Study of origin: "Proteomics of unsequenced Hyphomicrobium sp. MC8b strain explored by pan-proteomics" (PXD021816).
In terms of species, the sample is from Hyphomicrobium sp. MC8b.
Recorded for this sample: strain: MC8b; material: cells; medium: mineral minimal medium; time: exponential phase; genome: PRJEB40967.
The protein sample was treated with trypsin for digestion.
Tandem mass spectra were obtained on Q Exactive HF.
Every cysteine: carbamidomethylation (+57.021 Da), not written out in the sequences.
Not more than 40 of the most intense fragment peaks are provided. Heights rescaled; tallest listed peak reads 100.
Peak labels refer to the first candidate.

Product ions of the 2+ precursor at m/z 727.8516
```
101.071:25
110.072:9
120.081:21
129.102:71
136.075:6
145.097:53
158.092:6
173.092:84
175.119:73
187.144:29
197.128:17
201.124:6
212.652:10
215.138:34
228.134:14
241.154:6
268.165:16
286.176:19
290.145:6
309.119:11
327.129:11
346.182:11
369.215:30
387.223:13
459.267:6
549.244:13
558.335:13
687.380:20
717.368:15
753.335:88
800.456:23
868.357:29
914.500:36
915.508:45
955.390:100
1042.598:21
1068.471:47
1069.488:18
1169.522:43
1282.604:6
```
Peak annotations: 175.119 y1 +R, 290.145 y2 +D, 549.244 y4 +CV, 753.335 y6 +GF, 868.357 y7 +D, 955.390 y8 +S, 1068.471 y9 +L, 1169.522 y10 +T, 1282.604 y11 +L, 173.092 b2 +TA, 286.176 b3 +L, 387.223 b4 +T, 158.092 y1-NH3, 268.165 b3-H2O, 369.215 b4-H2O, 145.097 a2, 187.144 int LT-CO, 197.128 int LT-H2O, 201.124 int LS, 215.138 int LT, 120.081 immonium F
Interpretation: TALTLSDGFCVDR
Match confidence: 99%
Mods: only the fixed ones
Molecular formula: C61H99N17O22S
Theoretical neutral mass: 1453.6871 Da
Matched intensity: 66%
Observed mass: 1453.689 Da